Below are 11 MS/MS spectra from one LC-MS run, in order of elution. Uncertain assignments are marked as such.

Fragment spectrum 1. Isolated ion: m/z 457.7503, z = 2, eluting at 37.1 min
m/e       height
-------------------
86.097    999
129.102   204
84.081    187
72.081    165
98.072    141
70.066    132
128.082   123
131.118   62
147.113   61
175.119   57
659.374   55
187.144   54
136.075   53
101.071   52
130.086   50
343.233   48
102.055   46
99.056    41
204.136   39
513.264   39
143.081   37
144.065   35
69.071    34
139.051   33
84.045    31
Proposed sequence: unassigned

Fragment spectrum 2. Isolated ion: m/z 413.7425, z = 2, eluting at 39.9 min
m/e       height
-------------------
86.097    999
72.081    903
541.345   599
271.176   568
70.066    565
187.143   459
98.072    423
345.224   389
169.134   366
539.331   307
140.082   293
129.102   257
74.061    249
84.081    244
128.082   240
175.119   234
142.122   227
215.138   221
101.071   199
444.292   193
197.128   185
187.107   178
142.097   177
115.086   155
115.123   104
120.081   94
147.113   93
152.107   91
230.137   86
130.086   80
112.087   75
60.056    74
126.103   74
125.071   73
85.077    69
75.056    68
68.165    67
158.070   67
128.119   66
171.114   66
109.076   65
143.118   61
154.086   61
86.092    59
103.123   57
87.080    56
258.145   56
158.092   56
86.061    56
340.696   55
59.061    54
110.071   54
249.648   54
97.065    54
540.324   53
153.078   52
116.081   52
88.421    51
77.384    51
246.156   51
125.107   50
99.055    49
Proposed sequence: unknown

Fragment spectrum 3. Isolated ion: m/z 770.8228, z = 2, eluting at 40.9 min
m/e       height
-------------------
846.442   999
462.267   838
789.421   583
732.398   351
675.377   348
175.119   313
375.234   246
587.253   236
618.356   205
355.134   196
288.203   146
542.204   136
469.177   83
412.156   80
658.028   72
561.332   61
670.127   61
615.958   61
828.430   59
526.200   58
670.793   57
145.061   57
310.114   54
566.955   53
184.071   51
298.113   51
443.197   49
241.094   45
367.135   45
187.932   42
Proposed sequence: no peptide assigned

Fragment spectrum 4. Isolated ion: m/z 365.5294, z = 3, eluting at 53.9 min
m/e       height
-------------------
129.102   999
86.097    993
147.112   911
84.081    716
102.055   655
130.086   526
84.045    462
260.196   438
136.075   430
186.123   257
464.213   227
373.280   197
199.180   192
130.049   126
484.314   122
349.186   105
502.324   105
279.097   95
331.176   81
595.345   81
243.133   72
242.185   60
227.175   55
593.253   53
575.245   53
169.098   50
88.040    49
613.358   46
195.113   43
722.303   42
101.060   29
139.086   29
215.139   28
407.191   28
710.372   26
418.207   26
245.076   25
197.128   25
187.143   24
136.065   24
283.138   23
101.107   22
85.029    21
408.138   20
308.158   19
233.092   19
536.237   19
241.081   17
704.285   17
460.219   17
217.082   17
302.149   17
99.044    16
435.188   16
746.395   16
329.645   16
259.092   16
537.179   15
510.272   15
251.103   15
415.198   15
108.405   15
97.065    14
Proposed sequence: not identified

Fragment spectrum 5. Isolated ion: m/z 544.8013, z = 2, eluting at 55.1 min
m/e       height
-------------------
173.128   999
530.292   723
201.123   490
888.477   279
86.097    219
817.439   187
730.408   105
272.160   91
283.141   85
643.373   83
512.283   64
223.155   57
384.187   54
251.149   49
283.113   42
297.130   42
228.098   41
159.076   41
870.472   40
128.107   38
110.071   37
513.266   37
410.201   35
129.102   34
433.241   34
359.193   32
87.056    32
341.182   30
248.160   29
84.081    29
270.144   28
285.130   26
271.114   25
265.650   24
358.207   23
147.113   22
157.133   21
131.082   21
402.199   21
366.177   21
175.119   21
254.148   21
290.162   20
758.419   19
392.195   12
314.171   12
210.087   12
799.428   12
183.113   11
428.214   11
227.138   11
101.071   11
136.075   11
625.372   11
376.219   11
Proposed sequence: unidentified

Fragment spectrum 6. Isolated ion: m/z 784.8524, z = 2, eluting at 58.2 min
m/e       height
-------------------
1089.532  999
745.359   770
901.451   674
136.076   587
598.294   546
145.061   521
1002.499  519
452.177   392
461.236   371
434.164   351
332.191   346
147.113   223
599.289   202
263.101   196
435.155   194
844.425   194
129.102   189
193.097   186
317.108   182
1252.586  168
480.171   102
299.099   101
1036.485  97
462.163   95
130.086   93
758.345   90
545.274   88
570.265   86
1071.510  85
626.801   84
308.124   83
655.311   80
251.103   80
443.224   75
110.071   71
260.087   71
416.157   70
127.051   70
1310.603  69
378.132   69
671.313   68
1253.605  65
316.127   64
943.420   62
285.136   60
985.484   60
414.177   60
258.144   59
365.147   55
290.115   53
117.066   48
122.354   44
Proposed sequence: not identified

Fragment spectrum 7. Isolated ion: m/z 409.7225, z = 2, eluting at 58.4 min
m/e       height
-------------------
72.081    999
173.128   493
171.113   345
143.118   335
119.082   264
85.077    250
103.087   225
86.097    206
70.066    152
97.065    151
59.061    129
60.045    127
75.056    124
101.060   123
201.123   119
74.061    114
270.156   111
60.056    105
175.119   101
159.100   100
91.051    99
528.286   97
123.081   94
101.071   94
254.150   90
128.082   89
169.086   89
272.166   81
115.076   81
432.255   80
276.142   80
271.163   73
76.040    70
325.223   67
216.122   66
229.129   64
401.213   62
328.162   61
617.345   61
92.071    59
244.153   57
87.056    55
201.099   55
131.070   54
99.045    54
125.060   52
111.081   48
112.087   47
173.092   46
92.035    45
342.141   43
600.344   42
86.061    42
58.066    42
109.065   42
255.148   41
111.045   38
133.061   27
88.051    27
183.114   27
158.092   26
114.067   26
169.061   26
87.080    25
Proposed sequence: no confident match

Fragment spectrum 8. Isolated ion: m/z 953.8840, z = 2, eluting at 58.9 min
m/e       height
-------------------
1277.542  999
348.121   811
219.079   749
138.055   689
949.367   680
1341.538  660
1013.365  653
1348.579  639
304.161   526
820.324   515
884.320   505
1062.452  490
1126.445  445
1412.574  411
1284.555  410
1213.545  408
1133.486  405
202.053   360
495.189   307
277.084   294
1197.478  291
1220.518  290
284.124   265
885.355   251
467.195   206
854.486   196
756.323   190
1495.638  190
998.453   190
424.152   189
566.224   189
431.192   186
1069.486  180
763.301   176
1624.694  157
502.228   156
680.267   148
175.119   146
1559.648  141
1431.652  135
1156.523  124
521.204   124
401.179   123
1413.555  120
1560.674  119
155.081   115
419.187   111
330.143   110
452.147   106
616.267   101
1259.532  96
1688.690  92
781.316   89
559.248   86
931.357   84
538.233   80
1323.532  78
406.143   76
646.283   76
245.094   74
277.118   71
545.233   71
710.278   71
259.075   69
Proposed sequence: no peptide assigned

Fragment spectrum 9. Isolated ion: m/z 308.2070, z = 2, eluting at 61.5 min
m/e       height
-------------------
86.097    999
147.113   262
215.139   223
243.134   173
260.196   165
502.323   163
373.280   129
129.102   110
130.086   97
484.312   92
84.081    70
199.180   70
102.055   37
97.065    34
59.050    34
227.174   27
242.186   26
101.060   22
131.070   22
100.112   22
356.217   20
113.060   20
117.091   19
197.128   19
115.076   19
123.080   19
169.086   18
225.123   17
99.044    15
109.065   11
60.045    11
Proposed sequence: no confident match

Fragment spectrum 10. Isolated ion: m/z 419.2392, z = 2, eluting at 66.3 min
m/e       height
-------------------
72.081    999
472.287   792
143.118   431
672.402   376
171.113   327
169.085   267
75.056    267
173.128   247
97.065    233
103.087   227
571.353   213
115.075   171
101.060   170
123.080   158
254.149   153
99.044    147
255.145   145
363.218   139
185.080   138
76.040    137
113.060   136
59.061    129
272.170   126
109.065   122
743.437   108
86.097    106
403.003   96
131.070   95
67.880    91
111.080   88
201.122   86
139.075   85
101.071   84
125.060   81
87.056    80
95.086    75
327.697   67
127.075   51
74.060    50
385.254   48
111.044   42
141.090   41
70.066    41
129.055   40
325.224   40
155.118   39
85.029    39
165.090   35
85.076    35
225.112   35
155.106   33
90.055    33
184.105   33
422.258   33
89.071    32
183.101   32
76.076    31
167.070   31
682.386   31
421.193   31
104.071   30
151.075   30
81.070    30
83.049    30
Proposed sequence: none found

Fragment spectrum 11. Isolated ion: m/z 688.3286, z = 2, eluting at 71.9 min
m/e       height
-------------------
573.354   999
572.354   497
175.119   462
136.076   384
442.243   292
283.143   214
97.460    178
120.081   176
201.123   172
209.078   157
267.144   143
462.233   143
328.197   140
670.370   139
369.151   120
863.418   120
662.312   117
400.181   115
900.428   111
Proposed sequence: no reliable match

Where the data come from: organism=Chlamydomonas reinhardtii. Experimental condition: material: soluble secretome of mating gametes; extract: SDS-PAGE gel slice, tryptic digest. Protease: trypsin. The spectra were recorded on Orbitrap Fusion.